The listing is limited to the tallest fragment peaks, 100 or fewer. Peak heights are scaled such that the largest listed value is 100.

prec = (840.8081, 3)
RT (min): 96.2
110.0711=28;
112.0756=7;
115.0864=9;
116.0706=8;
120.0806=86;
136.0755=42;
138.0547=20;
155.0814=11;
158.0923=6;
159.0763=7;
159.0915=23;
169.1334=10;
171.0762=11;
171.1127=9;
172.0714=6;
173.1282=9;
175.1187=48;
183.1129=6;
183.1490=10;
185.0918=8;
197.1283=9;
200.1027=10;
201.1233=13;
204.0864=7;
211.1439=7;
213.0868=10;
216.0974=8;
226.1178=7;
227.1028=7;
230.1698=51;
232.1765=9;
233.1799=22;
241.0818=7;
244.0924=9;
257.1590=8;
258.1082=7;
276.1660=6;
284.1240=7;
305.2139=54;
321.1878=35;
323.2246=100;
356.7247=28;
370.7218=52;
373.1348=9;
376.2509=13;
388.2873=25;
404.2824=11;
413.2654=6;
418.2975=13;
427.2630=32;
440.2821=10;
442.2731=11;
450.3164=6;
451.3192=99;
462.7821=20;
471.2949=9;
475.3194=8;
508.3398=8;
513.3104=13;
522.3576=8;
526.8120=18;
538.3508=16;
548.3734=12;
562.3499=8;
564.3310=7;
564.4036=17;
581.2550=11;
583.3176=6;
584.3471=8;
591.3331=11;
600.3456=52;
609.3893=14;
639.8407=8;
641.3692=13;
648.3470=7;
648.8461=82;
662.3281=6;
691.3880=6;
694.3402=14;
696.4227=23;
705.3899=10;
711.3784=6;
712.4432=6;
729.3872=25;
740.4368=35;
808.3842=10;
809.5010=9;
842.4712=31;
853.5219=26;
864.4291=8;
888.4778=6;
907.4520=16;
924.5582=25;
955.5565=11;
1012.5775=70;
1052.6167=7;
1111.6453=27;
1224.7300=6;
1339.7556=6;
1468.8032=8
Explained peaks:
m/z 175.1187: y(1) +R
m/z 276.1660: y(2) +T
m/z 600.3456: y(5) +PIN
m/z 729.3872: y(6) +E
m/z 842.4712: y(7) +L
m/z 955.5565: y(8) +L
m/z 1012.5775: y(9) +G
m/z 1111.6453: y(10) +V
m/z 1224.7300: y(11) +L
m/z 1339.7556: y(12) +D
m/z 1468.8032: y(13) +E
m/z 442.2731: b(1) +(+304.21)-H
m/z 513.3104: b(2) +A
m/z 257.1590: b(2)^2+
m/z 584.3471: b(3) +A
m/z 641.3692: b(4) +G
m/z 321.1878: b(4)^2+
m/z 740.4368: b(5) +V
m/z 370.7218: b(5)^2+
m/z 853.5219: b(6) +L
m/z 427.2630: b(6)^2+
m/z 924.5582: b(7) +A
m/z 462.7821: b(7)^2+
m/z 1052.6167: b(8) +Q
m/z 526.8120: b(8)^2+
m/z 591.3331: b(9)^2+ +E
m/z 648.8461: b(10)^2+ +D
m/z 705.3899: b(11)^2+ +L
m/z 158.0923: y(1)-NH3
m/z 583.3176: y(5)-NH3
m/z 711.3784: y(6)-H2O
m/z 639.8407: b(10)-H2O^2+
m/z 712.4432: a(5)
m/z 171.1127: int GL
m/z 183.1490: int PI-CO
m/z 200.1027: int AQ
m/z 211.1439: int PI
m/z 216.0974: int NT
m/z 227.1028: int EP
m/z 258.1082: int QE
m/z 373.1348: int QED
m/z 110.0711: Imm-H
m/z 305.2139: intact tag
Rank 1: (+304.21)-HAAGVLAQEDLVGLLEPINTR
Assignment confidence: 0.99
Other possibilities: none
Chemical formula: C105[13C]7H187N29[15N]2O34; Theoretical neutral mass: 2519.4032 Da; Precursor error: -0.3 ppm; Backbone bonds with an ion: 18 of 20; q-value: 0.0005; From protein: Putative hydroxypyruvate isomerase (HYI, Q5T013); Residues: 135-155; Stretches of unproven order: P17-N19

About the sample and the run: The sample was prepared from Homo sapiens. Proteins were subjected to digestion with trypsin. For these measurements the instrument was Orbitrap Exploris 480 and fragmentation was done by HCD.